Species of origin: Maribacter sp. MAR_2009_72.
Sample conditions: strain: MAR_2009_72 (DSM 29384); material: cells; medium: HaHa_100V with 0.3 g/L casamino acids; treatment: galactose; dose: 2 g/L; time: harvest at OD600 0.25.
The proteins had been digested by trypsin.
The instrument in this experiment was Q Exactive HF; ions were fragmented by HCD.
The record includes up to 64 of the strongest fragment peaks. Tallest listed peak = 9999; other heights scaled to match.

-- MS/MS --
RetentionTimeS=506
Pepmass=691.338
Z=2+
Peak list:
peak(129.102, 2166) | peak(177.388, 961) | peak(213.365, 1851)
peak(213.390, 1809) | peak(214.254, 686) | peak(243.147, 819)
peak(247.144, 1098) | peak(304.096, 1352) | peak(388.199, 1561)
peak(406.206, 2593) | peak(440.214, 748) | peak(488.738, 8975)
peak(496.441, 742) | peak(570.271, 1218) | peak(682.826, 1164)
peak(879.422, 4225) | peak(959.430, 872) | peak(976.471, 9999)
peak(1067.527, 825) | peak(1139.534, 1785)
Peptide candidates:
  KNYPPGQHGNNR - 0.90
Modifications: none | Intensity explained: 73% | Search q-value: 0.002 | Order not shown by the fragments: K1-N2, P5-R12
Annotation: 243.147 b2, 388.199 b3-H2O, 406.206 b3, 440.214 y8(2+), 488.738 y9(2+), 570.271 y10(2+), 682.826 prec-NH3(2+), 879.422 y8, 976.471 y9, 1139.534 y10